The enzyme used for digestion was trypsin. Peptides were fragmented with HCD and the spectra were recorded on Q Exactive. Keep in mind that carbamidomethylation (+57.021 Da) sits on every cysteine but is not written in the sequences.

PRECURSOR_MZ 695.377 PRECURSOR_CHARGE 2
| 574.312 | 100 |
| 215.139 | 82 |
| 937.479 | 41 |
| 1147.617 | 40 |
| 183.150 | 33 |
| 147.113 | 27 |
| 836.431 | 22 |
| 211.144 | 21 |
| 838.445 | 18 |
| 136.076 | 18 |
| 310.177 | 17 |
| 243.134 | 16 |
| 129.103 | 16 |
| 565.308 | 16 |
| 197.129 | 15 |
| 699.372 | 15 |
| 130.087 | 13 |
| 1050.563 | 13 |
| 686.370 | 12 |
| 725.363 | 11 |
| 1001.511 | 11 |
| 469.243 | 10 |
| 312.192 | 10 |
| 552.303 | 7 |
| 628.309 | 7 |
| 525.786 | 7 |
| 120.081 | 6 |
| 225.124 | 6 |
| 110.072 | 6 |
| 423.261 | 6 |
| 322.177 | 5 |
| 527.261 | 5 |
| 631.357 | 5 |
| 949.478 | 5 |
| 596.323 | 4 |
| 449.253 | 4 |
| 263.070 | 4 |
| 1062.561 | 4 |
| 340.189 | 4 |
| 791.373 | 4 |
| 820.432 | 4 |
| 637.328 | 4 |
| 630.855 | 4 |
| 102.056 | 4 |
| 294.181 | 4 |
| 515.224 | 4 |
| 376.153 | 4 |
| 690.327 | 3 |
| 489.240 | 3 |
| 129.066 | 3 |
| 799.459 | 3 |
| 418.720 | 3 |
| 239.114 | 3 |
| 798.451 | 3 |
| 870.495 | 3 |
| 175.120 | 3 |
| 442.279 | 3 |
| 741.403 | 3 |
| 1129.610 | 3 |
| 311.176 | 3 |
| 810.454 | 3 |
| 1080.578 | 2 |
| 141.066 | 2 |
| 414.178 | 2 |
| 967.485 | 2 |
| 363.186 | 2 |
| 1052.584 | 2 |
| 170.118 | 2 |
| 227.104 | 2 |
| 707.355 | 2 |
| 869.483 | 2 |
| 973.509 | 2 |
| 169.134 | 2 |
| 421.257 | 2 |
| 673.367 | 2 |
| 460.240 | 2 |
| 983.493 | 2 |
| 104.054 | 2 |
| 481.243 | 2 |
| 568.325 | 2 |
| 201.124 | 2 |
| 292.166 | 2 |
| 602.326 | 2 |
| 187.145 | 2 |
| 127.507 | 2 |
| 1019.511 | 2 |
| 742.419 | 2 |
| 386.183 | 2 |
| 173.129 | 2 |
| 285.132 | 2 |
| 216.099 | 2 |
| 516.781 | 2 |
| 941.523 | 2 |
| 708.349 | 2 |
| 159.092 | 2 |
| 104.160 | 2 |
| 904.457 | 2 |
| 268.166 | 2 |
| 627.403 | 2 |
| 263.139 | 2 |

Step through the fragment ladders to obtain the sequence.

Precursor m/z 695.377 at 2+ works out to 1388.739 Da neutral mass.

From a start of water plus a proton (19.018), the y ions read from the C-terminal end:
y1 147.113: +128.095 = K
y2 310.177: +163.064 = Y
y3 423.261: +113.084 = L/I
y4 552.303: +129.042 = E
y5 699.372: +147.069 = F
y6 836.431: +137.059 = H
y7 937.479: +101.048 = T
y8 1050.563: +113.084 = L/I
y9 1147.617: +97.054 = P
MH+ - last y ion: 242.13 = a gap that may be E + L/I, or K + N (this step gives no order)

Series: b; read from: N-terminus; start: a proton (1.007):
b2 243.134: +242.127 = a gap that may be E + L/I, or K + N (this step gives no order)
b3 340.189: +97.055 = P
b? 838.445: +498.256 = a gap (residues unknown)
b? 967.485: +129.040 = E
b? 1080.578: +113.093 = L/I
Delta (MH+ - H2O - last b): 291.16 = a gap that may be K + Y (this step gives no order)

Sequence with mass gaps: [gap 242.127]PLTHFELYK. Each L may be isoleucine.

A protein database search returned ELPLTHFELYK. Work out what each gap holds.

242.127 = EL (calculated 242.127)
Whole peptide: calculated 1388.734 Da, measured 1388.739.

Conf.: 0.99
Matched peaks: a1 at 102.06 | imm. H at 110.07 | imm. F at 120.08 | y1-H2O at 129.10 | y1-NH3 at 130.09 | imm. Y at 136.08 | y1 at 147.11 | int(LP-CO) at 183.15 | int(LP) at 211.14 | a2 at 215.14 | b2-H2O at 225.12 | int(TH) at 239.11 | b2 at 243.13 | y2-H2O at 292.17 | y2 at 310.18 | a3 at 312.19 | b3-H2O at 322.18 | b3 at 340.19 | int(THF) at 386.18 | int(HFE) at 414.18 | y6^2 at 418.72 | y3 at 423.26 | int(PLTH) at 449.25 | y7-H2O^2 at 460.24 | y7^2 at 469.24 | int(THFE) at 515.22 | y8-H2O^2 at 516.78 | y8^2 at 525.79 | int(HFEL) at 527.26 | y4 at 552.30 | y9-H2O^2 at 565.31 | y9^2 at 574.31 | int(PLTHF) at 596.32 | y10^2 at 630.86 | y10^2 isotope at 631.36 | b6-H2O at 673.37 | precursor-H2O^2 at 686.37 | y5 at 699.37 | int(PLTHFE) at 725.36 | a7 at 810.45 | b7-H2O at 820.43 | y6 at 836.43 | b7 at 838.45 | y7 at 937.48 | b8-H2O at 949.48 | b8 at 967.49 | y8 at 1050.56 | a9 at 1052.58 | b9-H2O at 1062.56 | b9 at 1080.58 | y9-H2O at 1129.61 | y9 at 1147.62